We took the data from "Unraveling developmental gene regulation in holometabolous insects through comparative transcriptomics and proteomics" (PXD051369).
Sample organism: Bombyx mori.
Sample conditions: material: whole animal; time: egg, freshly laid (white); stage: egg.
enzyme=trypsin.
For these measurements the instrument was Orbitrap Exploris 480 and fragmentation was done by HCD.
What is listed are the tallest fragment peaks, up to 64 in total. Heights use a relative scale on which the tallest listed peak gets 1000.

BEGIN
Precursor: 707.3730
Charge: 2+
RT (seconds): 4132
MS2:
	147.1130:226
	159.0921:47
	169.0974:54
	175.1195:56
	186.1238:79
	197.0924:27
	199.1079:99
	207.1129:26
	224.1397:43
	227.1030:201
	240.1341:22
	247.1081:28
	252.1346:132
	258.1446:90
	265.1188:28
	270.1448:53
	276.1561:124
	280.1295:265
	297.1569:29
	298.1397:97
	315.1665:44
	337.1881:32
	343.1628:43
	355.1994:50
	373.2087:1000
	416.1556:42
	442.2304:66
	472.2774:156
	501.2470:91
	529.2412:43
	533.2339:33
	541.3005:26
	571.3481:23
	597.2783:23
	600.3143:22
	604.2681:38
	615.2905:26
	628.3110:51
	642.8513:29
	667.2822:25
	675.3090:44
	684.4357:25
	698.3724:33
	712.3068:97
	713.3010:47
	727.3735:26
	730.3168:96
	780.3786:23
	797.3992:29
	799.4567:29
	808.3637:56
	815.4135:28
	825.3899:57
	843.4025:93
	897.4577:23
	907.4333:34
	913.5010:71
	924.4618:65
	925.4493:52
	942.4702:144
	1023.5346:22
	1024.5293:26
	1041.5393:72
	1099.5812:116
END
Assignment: EK[Carbamidomethyl]WNDLVVPEK (likely, 70%)
Observed mass: 1412.731 Da
Labelled peaks:
147.1130 → y(1)
276.1561 → y(2)
373.2087 → y(3)
472.2774 → y(4)
571.3481 → y(5)
684.4357 → y(6)
799.4567 → y(7)
913.5010 → y(8)
1099.5812 → y(9)
642.8513 → y(10)++
315.1665 → b(2)
501.2470 → b(3)
615.2905 → b(4)
730.3168 → b(5)
843.4025 → b(6)
942.4702 → b(7)
1041.5393 → b(8)
258.1446 → y(2)-H2O
355.1994 → y(3)-H2O
297.1569 → b(2)-H2O
298.1397 → b(2)-NH3
597.2783 → b(4)-H2O
712.3068 → b(5)-H2O
825.3899 → b(6)-H2O
924.4618 → b(7)-H2O
925.4493 → b(7)-NH3
1023.5346 → b(8)-H2O
698.3724 → precursor-H2O++
199.1079 → int. PE-CO
227.1030 → int. PE
343.1628 → int. NDL
416.1556 → int. WND
442.2304 → int. NDLV
529.2412 → int. WNDL
159.0921 → imm W
1024.5293 → b(8)-H2O M+1